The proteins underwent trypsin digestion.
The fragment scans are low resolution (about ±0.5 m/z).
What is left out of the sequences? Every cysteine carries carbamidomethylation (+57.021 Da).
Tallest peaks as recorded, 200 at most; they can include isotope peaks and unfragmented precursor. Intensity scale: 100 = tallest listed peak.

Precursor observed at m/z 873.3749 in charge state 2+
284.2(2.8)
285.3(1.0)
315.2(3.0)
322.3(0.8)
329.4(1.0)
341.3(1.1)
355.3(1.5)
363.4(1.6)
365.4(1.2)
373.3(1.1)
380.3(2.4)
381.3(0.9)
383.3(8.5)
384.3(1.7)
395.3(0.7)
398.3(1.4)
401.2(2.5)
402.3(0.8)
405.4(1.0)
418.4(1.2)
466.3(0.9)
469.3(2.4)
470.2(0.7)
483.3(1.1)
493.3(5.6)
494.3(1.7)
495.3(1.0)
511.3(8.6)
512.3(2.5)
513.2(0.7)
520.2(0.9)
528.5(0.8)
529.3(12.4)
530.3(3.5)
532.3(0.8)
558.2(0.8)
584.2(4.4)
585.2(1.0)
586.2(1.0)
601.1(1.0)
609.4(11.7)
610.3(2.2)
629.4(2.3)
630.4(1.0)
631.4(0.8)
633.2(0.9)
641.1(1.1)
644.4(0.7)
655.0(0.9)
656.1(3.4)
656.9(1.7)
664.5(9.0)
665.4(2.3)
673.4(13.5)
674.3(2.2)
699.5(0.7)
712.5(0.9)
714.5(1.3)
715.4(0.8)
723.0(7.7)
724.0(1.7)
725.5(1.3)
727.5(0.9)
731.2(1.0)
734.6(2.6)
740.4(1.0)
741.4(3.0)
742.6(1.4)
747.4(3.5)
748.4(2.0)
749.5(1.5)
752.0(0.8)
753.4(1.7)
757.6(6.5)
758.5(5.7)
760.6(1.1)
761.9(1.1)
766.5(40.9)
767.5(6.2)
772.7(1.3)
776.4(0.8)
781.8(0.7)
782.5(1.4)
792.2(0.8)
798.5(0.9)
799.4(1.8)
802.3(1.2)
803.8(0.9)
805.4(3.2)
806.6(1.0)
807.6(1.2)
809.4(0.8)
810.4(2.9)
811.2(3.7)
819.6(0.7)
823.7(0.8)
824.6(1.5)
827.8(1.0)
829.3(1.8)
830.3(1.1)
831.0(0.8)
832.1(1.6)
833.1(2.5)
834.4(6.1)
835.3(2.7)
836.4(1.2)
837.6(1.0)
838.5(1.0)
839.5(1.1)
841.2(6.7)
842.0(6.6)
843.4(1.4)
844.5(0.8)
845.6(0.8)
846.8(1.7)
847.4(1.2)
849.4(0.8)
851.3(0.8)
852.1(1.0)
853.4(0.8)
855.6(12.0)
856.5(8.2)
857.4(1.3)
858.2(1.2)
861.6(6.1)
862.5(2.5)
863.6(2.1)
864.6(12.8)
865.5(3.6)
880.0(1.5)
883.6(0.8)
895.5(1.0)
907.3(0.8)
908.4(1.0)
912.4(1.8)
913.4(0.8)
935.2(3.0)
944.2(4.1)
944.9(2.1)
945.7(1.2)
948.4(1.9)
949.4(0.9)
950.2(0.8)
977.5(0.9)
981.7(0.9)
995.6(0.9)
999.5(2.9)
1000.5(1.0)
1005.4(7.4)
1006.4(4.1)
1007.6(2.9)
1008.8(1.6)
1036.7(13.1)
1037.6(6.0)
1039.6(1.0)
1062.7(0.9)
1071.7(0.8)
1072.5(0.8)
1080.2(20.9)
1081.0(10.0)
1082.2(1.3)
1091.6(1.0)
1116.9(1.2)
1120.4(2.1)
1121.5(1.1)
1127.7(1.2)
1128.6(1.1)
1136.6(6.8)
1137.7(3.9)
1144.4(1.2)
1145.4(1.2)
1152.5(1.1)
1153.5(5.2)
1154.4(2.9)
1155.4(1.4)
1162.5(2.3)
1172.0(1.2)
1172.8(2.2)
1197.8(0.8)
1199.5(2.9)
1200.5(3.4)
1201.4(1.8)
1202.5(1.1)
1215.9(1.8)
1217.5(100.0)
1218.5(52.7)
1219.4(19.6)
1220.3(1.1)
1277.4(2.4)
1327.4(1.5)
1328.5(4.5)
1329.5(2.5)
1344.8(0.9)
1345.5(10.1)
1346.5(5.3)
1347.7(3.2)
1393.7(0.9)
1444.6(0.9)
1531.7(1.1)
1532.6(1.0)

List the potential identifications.
TISVQPDGNSYDM(+15.99)M(+15.99)R, 99%

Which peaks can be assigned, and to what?
284.2 (b3-H2O); 383.3 (b4-H2O); 384.3 (b4-H2O iso1); 401.2 (b4); 402.3 (b4 iso1); 469.3 (y3); 470.2 (y3 iso1); 511.3 (b5-H2O); 529.3 (b5); 530.3 (b5 iso1); 584.2 (y4); 585.2 (y4 iso1); 609.4 (b6-NH3 or y10^2); 664.5 (y11-H2O^2); 673.4 (y11^2); 723.0 (y12^2); 741.4 (b7); 742.6 (b7 iso1); 747.4 (y5); 748.4 (y5 iso1); 766.5 (y13^2); 834.4 (y6); 835.3 (y6 iso1); 864.6 (precursor-H2O^2); 999.5 (b10); 1000.5 (b10 iso1); 1005.4 (y8); 1006.4 (y8 iso1); 1120.4 (y9); 1121.5 (y9 iso1); 1162.5 (b11); 1199.5 (y10-H2O); 1200.5 (y10-NH3); 1201.4 (y10-NH3 iso1); 1217.5 (y10); 1218.5 (y10 iso1); 1277.4 (b12); 1328.5 (y11-NH3); 1329.5 (y11-NH3 iso1); 1345.5 (y11); 1346.5 (y11 iso1)

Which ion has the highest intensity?
The ion at m/z 1217.5 is y10, corresponding to the last 10 residues (PDGNSYDMMR), charge 1+.

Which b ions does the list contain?
b4, b5, b7, b10, b11 and b12.

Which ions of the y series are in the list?
y3, y4, y5, y6, y8, y9, y10, y11, y12 and y13.

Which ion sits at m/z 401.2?
The ion observed at m/z 401.2 is b4. It represents the first 4 residues (TISV), charge 1+.